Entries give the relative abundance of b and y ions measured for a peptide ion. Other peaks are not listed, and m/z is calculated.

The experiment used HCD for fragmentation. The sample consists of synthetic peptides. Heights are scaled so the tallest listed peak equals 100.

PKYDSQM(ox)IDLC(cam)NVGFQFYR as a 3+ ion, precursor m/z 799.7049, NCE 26
175.119 11 y1
226.155 6 b2
338.182 8 y2
389.218 5 b3
433.689 4 b7^2
485.251 10 y3
504.245 6 b4
547.745 20 b9^2
595.774 4 y9^2
613.309 14 y4
684.302 9 b11^2
719.336 7 b6
741.324 16 b12^2
760.378 15 y5
817.399 100 y6
866.371 12 b7
916.468 22 y7
979.455 6 b8
1030.510 27 y8
1094.482 17 b9
1190.541 20 y9
1207.566 10 b10
1367.597 4 b11
1418.652 5 y11

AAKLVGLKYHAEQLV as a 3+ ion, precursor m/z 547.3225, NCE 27
118.086 31 y1
143.081 2 b2
231.170 20 y2
271.176 4 b3
327.221 1 b7^2
359.229 2 y3
384.261 12 b4
483.329 12 b5
488.271 1 y4
540.350 6 b6
541.329 8 b10^2
576.848 7 b11^2
579.319 1 y10^2
628.854 1 y11^2
641.369 21 b12^2
653.434 7 b7
685.396 3 y12^2
705.399 100 b13^2
749.443 5 y13^2
761.941 42 b14^2
781.529 1 b8
859.431 1 y7
1081.652 1 b10

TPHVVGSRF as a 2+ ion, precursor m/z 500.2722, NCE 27
166.086 1 y1
199.108 2 b2
322.187 1 y2
336.167 3 b3
401.222 100 y7^2
409.219 1 y3
417.733 1 b8^2
435.235 3 b4
449.748 8 y8^2
466.241 5 y4
534.303 1 b5
565.309 24 y5
591.325 1 b6
664.378 13 y6
801.437 8 y7

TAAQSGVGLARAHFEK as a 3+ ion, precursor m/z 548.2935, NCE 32
147.113 26 y1
173.092 71 b2
244.129 22 b3
276.155 6 y2
372.188 5 b4
423.224 12 y3
459.220 5 b5
514.785 11 y9^2
564.320 7 y10^2
592.830 22 y11^2
615.310 6 b7
631.320 14 y5
636.346 96 y12^2
672.331 6 b8
700.376 42 y13^2
735.894 100 y14^2
771.413 15 y15^2
1028.564 10 y9

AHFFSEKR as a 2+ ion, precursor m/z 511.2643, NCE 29
175.119 12 y1
209.103 79 b2
303.214 17 y2
356.172 25 b3
475.746 34 y7^2
519.289 8 y4
666.357 39 y5
719.315 2 b6
813.425 100 y6

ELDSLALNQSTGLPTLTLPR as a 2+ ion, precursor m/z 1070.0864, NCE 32
175.119 6 y1
243.134 6 b2
272.172 36 y2
358.161 6 b3
385.256 17 y3
445.193 9 b4
486.303 20 y4
558.277 7 b5
599.388 8 y5
629.314 18 b6
700.435 2 y6
742.398 6 b7
797.488 100 y7
856.441 2 b8
910.572 9 y8
967.594 26 y9
984.500 3 b9
1068.641 25 y10
1071.532 1 b10
1155.673 44 y11
1229.601 1 b12
1283.732 23 y12
1342.685 1 b13
1397.775 49 y13
1510.859 26 y14
1581.896 22 y15
1694.980 2 y16
1782.012 1 y17